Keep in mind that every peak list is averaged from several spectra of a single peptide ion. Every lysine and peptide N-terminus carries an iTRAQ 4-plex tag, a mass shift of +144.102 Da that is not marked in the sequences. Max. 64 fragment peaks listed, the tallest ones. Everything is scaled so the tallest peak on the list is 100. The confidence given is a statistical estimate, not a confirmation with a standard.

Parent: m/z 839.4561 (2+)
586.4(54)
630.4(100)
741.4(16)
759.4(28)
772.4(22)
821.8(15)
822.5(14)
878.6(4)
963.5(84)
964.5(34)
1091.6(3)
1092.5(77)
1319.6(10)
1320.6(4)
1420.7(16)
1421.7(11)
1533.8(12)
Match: LTNIEGFEPNQK (secure)
Modifications: only the fixed ones
Elemental formula: C69[13C]6H120N18[15N]2O23
Theoretical neutral mass: 1676.8977 Da
From protein: Large ribosomal subunit protein uL3c (RPL3A, Q9SKX4)
Taxon: Arabidopsis thaliana
Stretches of unproven order: N3-I4, P9-K12
Fragment matches: 586.4 b4; 630.4 y4; 741.4 y5-18; 759.4 y5; 772.4 b6; 963.5 y7; 964.5 y7 13C; 1092.5 y8; 1319.6 y10; 1320.6 y10 13C; 1420.7 y11; 1421.7 y11 13C

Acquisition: The sample was prepared from Arabidopsis thaliana. Which fragmentation method? CID. The fragment scans are low resolution (about ±0.5 m/z).